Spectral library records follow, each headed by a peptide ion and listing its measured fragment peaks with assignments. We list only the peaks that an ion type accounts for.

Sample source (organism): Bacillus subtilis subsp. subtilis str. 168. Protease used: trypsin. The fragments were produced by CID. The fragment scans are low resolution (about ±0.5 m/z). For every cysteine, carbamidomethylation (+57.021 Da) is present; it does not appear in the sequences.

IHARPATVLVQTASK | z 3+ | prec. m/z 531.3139
251.2	9	b2
406.3	4	y4
480.6	20	b9++
493.8	57	y14+++
633.5	19	y6
634.5	5	y6 M+1
644.6	3	b12++
646.5	4	b6
647.4	2	b6 M+1
671.7	100	y13++
740.2	8	y14++
746.5	13	y7
845.6	2	y8
846.6	9	b8
847.7	3	b8 M+1
Assignment confidence: almost certain